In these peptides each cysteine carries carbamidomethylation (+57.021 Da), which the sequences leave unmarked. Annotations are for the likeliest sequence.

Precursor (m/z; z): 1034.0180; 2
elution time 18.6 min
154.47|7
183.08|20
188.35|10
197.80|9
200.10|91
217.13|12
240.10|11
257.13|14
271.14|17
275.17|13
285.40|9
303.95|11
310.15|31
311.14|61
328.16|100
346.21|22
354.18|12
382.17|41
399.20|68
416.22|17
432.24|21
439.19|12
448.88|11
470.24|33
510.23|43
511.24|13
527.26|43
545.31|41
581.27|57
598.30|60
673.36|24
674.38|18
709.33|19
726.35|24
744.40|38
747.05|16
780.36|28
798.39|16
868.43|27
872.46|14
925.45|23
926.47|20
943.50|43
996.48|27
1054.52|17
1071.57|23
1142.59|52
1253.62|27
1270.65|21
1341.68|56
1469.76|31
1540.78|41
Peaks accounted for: y2 +QK = 275.17 | y3 +A = 346.21 | y5 +AQ = 545.31 | y6 +Q = 673.36 | y7 +A = 744.40 | y8 +Q = 872.46 | y9 +A = 943.50 | y10 +Q = 1071.57 | y11 +A = 1142.59 | y12 +Q = 1270.65 | y13 +A = 1341.68 | y14 +Q = 1469.76 | y15 +A = 1540.78 | b2 +AQ = 200.10 | b3 +Q = 328.16 | b4 +A = 399.20 | b5 +Q = 527.26 | b6 +A = 598.30 | b7 +Q = 726.35 | b9 +AQ = 925.45 | b10 +A = 996.48 | y9-NH3 = 926.47 | y10-NH3 = 1054.52 | y12-NH3 = 1253.62 | b2-NH3 = 183.08 | b3-H2O = 310.15 | b3-NH3 = 311.14 | b4-NH3 = 382.17 | b5-NH3 = 510.23 | b6-NH3 = 581.27 | b7-NH3 = 709.33 | b8-NH3 = 780.36 | QQ internal = 257.13 | AQA internal = 271.14
Peptide: AQQAQAQAQAQAQAQAQAQK
Posterior probability: 0.99
Modifications: none; Matched intensity: 82%; Bonds covered: 16 of 19

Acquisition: Proteins were cut into peptides with trypsin. Fragmentation type: HCD.